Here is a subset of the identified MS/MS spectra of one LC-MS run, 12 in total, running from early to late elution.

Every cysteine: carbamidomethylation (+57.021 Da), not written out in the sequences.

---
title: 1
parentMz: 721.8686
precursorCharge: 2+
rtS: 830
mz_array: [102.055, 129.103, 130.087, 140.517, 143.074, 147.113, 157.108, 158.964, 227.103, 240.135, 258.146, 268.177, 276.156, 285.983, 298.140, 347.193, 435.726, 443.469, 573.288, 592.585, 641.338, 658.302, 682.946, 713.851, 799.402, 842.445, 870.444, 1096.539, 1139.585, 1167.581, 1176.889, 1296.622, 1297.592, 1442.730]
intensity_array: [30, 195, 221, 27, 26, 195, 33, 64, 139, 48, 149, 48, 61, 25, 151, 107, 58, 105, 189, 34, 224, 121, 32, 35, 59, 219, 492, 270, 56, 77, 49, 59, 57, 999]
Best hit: RKPSGDASAPEAEK
Conf.: fairly high, 90%
Fragment assignments:
immonium E 102.055
y1-H2O 129.103
y1-NH3 130.087
y1 147.113
int PE 227.103
y2-H2O 258.146
b2-NH3 268.177
y2 276.156
int APE 298.140
y3 347.193
b9++ 435.726
y5 573.288
b6 641.338
b8 799.402
a9 842.445
b9 870.444
b11 1096.539
a12 1139.585
b12 1167.581
b13 1296.622
prec 1442.730

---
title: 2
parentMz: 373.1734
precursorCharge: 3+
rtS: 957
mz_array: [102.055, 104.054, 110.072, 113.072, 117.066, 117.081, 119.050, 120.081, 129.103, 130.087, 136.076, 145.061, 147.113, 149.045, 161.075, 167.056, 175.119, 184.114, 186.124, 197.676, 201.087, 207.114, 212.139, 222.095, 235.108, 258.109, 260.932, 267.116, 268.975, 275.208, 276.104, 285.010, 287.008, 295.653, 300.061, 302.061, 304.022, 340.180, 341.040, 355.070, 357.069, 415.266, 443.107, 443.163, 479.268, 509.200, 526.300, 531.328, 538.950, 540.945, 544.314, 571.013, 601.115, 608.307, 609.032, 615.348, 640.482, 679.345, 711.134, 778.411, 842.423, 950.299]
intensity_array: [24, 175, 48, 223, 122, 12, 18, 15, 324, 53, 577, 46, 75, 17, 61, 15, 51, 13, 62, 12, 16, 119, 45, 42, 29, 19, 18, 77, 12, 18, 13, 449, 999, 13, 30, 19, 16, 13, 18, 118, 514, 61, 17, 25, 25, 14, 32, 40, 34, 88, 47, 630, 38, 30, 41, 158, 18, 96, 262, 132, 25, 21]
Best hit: SGMYAEGM(ox)KK
Conf.: high, 99%
Fragment assignments:
immonium E 102.055
immonium M 104.054
a2 117.066
y1-H2O 129.103
y1-NH3 130.087
immonium Y 136.076
b2 145.061
y1 147.113
int AEG 258.109
y2 275.208
b3 276.104
y5-H2O++ 295.653
y6++ 340.180
y4-CH4SO 415.266
y4 479.268
y5-CH4SO 544.314
y5 608.307
y6-CH4SO 615.348
y6 679.345
y7-CH4SO 778.411
y7 842.423

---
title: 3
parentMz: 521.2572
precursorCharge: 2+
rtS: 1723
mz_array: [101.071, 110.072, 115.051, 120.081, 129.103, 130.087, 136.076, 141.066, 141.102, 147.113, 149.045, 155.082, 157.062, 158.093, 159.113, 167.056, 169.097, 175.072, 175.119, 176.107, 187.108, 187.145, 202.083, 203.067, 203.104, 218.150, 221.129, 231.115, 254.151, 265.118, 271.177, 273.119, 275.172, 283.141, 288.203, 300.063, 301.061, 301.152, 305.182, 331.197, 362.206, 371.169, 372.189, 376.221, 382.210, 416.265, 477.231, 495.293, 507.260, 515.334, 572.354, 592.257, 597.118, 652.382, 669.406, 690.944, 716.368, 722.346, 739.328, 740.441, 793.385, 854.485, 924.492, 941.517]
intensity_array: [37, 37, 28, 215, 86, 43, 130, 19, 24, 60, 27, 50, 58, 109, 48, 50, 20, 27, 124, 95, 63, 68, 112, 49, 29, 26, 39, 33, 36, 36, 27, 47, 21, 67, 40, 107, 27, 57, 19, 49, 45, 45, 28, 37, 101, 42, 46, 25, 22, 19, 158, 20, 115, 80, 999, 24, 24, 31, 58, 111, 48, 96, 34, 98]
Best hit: FTASQMTGAK
Conf.: fairly high, 90%
Fragment assignments:
immonium Q 101.071
immonium F 120.081
y1-H2O 129.103
y1-NH3 130.087
y1 147.113
y2 218.150
a2 221.129
b2-H2O 231.115
y3 275.172
y4 376.221
y5 507.260
y7 722.346
y8 793.385

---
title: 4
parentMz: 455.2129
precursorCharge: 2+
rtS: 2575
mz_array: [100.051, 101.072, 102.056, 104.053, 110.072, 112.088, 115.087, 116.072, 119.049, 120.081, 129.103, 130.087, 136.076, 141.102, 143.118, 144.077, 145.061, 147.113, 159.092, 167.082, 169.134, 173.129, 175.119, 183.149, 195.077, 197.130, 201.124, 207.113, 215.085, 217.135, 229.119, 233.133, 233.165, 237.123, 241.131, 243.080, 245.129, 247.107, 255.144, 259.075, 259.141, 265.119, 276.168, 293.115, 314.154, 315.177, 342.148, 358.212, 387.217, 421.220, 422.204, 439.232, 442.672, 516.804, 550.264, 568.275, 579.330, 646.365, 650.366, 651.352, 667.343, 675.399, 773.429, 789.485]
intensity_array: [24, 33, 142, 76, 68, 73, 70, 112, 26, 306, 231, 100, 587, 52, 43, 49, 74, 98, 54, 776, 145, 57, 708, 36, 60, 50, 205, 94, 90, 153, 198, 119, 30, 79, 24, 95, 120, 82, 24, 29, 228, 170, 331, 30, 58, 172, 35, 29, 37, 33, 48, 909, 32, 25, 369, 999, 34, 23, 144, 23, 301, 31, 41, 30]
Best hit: (pyro)-QMVEYTR
Conf.: high, 99%
Fragment assignments:
immonium Q 101.072
immonium E 102.056
immonium M 104.053
immonium R-NH3 112.088
immonium Y 136.076
y1 175.119
int VE-CO 201.124
a2 215.085
int VE 229.119
int YT-CO 237.123
b2 243.080
int YT-H2O 247.107
y2-NH3 259.141
int YT 265.119
y2 276.168
int EY 293.115
a3 314.154
b3 342.148
y3-H2O 421.220
y3-NH3 422.204
y3 439.232
y4-H2O 550.264
y4 568.275
y5 667.343

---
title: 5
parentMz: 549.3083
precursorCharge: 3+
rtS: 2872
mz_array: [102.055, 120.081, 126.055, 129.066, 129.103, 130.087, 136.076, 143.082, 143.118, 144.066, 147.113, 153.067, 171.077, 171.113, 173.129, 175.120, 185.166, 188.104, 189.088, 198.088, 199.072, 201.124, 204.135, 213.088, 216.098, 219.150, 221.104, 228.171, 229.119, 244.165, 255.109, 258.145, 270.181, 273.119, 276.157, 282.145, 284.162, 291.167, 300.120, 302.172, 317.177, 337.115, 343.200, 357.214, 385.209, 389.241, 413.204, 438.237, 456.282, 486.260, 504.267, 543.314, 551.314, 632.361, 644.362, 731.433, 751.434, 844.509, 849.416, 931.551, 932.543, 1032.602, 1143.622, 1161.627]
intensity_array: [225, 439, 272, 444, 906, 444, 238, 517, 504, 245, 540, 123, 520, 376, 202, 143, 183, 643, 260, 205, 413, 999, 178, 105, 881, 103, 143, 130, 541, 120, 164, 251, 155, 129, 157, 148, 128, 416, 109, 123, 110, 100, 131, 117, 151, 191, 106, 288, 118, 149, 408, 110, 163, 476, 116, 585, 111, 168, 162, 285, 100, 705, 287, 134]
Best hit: NTGIVETSIVKDIEK
Conf.: high, 99%
Fragment assignments:
immonium E 102.055
y1-H2O 129.103
y1-NH3 130.087
int GI-CO 143.118
y1 147.113
int TS-H2O 171.077
int GI 171.113
int SI-CO 173.129
a2 188.104
int TS 189.088
b2-H2O 198.088
b2-NH3 199.072
int SI 201.124
b2 216.098
int VK 228.171
int VE 229.119
b3-H2O 255.109
y2-H2O 258.145
int GIV 270.181
b3 273.119
y2 276.157
int TSI-H2O 284.162
int TSI 302.172
int VKD 343.200
y6-H2O++ 357.214
y3 389.241
int IVKD 456.282
y4-H2O 486.260
y4 504.267
y5 632.361
y6 731.433
y7 844.509
y8 931.551
y9 1032.602
y10-H2O 1143.622
y10 1161.627

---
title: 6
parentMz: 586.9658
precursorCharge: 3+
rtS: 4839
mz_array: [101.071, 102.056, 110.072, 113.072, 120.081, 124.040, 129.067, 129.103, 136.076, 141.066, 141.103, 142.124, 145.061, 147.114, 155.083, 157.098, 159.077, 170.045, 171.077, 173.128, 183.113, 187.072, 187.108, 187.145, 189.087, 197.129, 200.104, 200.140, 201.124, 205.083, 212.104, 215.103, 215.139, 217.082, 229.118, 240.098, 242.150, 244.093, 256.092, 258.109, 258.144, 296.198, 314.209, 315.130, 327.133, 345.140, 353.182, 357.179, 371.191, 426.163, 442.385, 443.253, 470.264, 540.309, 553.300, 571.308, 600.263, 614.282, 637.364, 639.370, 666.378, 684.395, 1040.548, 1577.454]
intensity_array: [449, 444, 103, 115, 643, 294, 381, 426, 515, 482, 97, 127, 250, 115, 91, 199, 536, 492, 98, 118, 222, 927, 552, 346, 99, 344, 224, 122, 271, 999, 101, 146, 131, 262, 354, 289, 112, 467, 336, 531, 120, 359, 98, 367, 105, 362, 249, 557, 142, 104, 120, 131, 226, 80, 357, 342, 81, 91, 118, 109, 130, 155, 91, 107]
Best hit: LTVEQLLGEGAADVGTDA
Conf.: fairly high, 90%
Fragment assignments:
immonium Q 101.071
immonium E 102.056
y2-H2O 187.072
a2 187.145
b2-H2O 197.129
int GAA 200.104
y2 205.083
b2 215.139
int EGA-H2O 240.098
int GEG 244.093
int EGA 258.109
int VGT 258.144
b3-H2O 296.198
b3 314.209
int GEGA 315.130
y4-H2O 345.140
int EQL-H2O 353.182
int VEQ 357.179
int EQL 371.191
b4 443.253
int VEQL 470.264
b5-H2O 553.300
b5 571.308
b6-H2O 666.378
b6 684.395
b10 1040.548

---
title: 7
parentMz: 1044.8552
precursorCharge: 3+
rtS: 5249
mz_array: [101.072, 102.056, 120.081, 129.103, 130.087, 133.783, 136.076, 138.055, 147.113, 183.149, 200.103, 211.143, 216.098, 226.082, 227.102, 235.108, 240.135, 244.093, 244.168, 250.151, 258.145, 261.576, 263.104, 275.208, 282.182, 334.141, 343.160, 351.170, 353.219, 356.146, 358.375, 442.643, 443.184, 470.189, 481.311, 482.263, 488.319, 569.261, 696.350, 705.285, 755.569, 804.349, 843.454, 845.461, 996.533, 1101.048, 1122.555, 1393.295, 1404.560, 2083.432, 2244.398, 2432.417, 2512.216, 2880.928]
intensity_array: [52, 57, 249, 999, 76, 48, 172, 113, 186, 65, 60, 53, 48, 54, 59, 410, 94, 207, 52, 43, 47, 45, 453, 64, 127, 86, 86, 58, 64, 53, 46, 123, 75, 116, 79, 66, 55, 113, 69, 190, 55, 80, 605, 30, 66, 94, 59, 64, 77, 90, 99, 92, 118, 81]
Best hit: DFAQNEVKPIAAEVDEEEKFPEENVKK
Conf.: fairly high, 90%
Fragment assignments:
immonium Q 101.072
immonium E 102.056
immonium F 120.081
y1-H2O 129.103
y1-NH3 130.087
y1 147.113
a2 235.108
b2 263.104
y2 275.208
int PIA 282.182
b3 334.141
int NEV 343.160
int PIAA 353.219
int PEE 356.146
int PEEN 470.189
int PIAAE 482.263
y4 488.319
b6 705.285
b7 804.349
y7 843.454
y19++ 1101.048

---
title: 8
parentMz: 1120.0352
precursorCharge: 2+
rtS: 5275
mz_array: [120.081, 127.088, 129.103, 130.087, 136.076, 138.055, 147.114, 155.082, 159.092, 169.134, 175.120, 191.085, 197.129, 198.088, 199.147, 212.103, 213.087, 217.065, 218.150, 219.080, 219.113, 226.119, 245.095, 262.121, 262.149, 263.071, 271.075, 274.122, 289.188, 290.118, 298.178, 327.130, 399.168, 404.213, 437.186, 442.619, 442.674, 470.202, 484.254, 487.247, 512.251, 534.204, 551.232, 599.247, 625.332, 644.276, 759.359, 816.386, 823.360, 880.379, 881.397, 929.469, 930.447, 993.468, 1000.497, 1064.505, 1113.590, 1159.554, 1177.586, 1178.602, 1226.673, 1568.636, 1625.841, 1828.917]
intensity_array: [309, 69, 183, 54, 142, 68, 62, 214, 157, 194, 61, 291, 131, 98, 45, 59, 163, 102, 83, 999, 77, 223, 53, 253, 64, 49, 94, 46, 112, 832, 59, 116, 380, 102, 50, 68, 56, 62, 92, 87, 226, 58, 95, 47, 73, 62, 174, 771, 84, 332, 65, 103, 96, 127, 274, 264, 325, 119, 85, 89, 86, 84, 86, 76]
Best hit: M(ox)AAFNPDWIIALGGGSAM(ox)DAAK
Conf.: high, 99%
Fragment assignments:
immonium F 120.081
y1-H2O 129.103
y1-NH3 130.087
y1 147.114
b2-CH4SO 155.082
immonium W 159.092
a2 191.085
int NP 212.103
int PD 213.087
y2 218.150
b2 219.080
int AF 219.113
b3-CH4SO 226.119
a3 262.121
int M(ox)D 263.071
y3 289.188
b3 290.118
int NPD 327.130
int PDW 399.168
y4 404.213
b4 437.186
int PDWI 512.251
b5-NH3 534.204
b5 551.232
int PDWII 625.332
y9-CH4SO 759.359
y10-CH4SO 816.386
y9 823.360
y10 880.379
y11-CH4SO 929.469
y11 993.468
y12 1064.505
y13-CH4SO 1113.590
y13 1177.586
y14-CH4SO 1226.673

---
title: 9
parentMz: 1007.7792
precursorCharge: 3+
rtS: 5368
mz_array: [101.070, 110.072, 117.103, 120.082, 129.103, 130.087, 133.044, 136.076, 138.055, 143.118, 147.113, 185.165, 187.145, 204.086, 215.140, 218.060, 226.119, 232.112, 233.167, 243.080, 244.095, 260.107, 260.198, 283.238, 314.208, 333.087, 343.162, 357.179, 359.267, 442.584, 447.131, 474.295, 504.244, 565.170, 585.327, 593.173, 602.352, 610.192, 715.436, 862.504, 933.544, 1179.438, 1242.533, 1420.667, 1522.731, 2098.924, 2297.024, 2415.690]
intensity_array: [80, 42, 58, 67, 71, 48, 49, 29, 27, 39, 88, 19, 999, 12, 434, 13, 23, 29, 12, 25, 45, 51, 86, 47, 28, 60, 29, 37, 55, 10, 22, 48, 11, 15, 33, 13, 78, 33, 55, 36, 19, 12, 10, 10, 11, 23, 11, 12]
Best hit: TIVCGDNYFNDHTDECM(ox)AFIQDVLK
Conf.: fairly high, 90%
Fragment assignments:
immonium Q 101.070
immonium H 110.072
immonium F 120.082
y1-H2O 129.103
y1-NH3 130.087
immonium C(cam) 133.044
immonium Y 136.076
y1 147.113
a2 187.145
b2 215.140
int CG 218.060
int VC-CO 232.112
int QD 244.095
int VC 260.107
y2 260.198
b3 314.208
int CGD 333.087
int QDV 343.162
int IQD 357.179
y3 359.267
int CGDN 447.131
y4 474.295
int FIQD 504.244
y5-NH3 585.327
y5 602.352
y6 715.436
y7 862.504
y8 933.544
y17 2098.924

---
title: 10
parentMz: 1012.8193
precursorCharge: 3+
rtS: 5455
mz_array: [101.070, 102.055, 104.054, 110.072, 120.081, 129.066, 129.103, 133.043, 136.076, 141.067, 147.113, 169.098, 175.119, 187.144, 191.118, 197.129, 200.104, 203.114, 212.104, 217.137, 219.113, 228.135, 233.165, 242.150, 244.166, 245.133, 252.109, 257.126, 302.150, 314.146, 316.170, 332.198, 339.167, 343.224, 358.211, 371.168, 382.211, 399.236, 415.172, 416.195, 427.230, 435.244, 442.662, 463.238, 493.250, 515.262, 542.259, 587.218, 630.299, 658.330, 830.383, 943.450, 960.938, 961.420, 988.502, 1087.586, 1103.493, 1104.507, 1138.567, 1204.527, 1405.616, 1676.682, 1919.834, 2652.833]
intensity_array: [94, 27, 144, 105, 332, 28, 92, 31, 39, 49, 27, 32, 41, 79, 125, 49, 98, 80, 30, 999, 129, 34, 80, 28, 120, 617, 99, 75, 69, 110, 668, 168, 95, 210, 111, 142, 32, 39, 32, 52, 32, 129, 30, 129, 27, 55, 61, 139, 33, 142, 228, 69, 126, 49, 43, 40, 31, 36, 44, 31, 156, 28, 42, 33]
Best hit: MIAFIGGAQIDPFGNVNSTCIGDYHNPK
Conf.: fairly high, 90%
Fragment assignments:
immonium Q 101.070
immonium M 104.054
immonium H 110.072
immonium F 120.081
int GA 129.066
y1-H2O 129.103
immonium C(cam) 133.043
immonium Y 136.076
y1 147.113
int AF-CO 191.118
int AQ 200.104
int NP 212.104
a2 217.137
int AF 219.113
int IGG 228.135
int QI 242.150
y2 244.166
b2 245.133
int HN 252.109
int GAQ 257.126
int PFG 302.150
int GGAQ 314.146
b3 316.170
int IAF 332.198
y3 358.211
int YHN 415.172
int PFGN 416.195
a4 435.244
b4 463.238
int PFGNV 515.262
y5 658.330
y7 830.383
y8 943.450
y9 1103.493
y10 1204.527
y12 1405.616

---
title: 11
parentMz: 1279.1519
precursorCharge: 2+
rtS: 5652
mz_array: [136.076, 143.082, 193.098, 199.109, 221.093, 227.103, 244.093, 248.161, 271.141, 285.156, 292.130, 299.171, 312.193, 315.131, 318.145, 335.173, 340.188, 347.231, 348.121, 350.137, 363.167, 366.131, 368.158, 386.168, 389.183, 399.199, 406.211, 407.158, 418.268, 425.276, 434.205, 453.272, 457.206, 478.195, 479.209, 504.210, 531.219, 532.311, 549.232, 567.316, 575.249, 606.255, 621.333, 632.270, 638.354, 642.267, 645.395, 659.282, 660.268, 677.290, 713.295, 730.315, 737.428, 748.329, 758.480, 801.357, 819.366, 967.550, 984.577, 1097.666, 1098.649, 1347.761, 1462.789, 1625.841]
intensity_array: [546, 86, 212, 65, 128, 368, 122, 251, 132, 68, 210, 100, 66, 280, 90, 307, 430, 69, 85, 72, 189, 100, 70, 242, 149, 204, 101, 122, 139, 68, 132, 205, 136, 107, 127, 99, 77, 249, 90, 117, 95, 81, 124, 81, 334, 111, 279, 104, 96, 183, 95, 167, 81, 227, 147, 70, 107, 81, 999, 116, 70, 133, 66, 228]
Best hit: AAGYADQAAIYDSYLPEILNAVTK
Conf.: high, 99%
Fragment assignments:
immonium Y 136.076
b2 143.082
int GY-CO 193.098
int PE-CO 199.109
int GY 221.093
int PE 227.103
int DQ 244.093
y2 248.161
int QAA 271.141
int NAV 285.156
int AGY 292.130
int LNA 299.171
int ADQ 315.131
a4 335.173
int LPE 340.188
y3 347.231
int YDS-H2O 348.121
int YAD 350.137
b4 363.167
int YDS 366.131
int ADQA 386.168
a5 406.211
int GYAD 407.158
y4 418.268
b5 434.205
int LPEI 453.272
int YADQ 478.195
b6-H2O 531.219
y5 532.311
b6 549.232
int PEILN 567.316
int PEILNA 638.354
y6 645.395
b7-H2O 659.282
b7-NH3 660.268
b7 677.290
b8-H2O 730.315
b8 748.329
y7 758.480
b9-H2O 801.357
b9 819.366
y9-NH3 967.550
y9 984.577
y10 1097.666
y12 1347.761
y13 1462.789
y14 1625.841

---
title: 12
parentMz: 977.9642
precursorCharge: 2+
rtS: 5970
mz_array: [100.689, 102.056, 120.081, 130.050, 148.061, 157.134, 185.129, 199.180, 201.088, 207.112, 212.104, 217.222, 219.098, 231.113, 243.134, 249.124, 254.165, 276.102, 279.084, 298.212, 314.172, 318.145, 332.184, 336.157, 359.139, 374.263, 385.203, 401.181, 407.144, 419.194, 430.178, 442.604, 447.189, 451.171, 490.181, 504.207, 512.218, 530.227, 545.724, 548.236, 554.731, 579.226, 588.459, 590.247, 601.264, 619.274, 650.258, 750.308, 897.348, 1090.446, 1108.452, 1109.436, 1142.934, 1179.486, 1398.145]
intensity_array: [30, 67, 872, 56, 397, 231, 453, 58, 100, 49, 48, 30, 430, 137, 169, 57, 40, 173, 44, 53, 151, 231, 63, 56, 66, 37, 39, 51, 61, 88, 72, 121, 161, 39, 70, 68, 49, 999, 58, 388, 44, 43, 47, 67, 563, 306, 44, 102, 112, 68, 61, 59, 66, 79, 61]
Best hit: (pyro)-QTSFTAMM(ox)QTALEAIIAE
Conf.: fairly high, 85%
Fragment assignments:
immonium E 102.056
immonium F 120.081
y1-H2O 130.050
y1 148.061
int AL-CO 157.134
int AL 185.129
y2-H2O 201.088
y2 219.098
int FT-H2O 231.113
int LE 243.134
int FT 249.124
int M(ox)Q 276.102
int MM(ox) 279.084
int AII 298.212
y3-H2O 314.172
int TSF-H2O 318.145
y3 332.184
int TSF 336.157
int MM(ox)Q 407.144
a4 419.194
b4 447.189
int TAMM(ox) 451.171
b5-H2O 530.227
b5 548.236
b6-H2O 601.264
b6 619.274
b7 750.308
b8 897.348
b10-H2O 1108.452
b10-NH3 1109.436
b11-H2O 1179.486

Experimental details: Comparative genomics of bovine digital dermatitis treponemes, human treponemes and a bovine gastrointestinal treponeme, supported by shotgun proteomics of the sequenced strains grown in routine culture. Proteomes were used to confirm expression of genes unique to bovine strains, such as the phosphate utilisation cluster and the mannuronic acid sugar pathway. Recorded for this sample: organism: Treponema sp. T19; material: cell pellet. The protease here was trypsin. Instrument | Q Exactive.